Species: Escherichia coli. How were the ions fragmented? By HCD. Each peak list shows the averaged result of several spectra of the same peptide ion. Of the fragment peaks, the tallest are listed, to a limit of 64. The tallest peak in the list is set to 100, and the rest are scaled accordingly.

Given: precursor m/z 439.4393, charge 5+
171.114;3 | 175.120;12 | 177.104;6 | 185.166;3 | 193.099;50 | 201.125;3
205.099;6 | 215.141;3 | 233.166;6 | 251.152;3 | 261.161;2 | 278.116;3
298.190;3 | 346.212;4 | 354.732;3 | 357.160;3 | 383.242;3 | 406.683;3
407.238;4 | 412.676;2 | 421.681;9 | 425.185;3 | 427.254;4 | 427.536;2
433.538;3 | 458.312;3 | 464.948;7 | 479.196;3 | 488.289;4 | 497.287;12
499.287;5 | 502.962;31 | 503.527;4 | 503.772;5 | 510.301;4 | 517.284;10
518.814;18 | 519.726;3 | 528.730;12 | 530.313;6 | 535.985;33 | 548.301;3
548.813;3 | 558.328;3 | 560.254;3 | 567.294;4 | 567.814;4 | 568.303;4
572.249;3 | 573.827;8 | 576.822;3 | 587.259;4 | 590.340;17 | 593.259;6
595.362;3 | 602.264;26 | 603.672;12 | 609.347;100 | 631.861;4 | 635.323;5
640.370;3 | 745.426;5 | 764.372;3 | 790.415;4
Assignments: 175.120 y(1), 518.814 y(8)(2+), 346.212 y(8)(3+), 640.370 y(10)(2+), 427.254 y(10)(3+), 464.948 y(11)(3+), 502.962 y(12)(3+), 535.985 y(13)(3+), 590.340 y(14)(3+), 609.347 y(15)(3+), 205.099 b(2), 425.185 b(4), 510.301 y(8)-NH3(2+), 567.814 y(9)-NH3(2+), 631.861 y(10)-NH3(2+), 745.426 y(12)-NH3(2+), 177.104 a(2), 278.116 GYG internal, 497.287 KDRP internal
Suggested sequence: FGYGYVNLKDRPRQPVQR
Probability correct: 99%
Modifications: none
Chemical formula: C99H153N31O26
Bond coverage: 9 of 17
Protein: NADH-quinone oxidoreductase subunit G (nuoG, P33602)
Position in protein: 268-285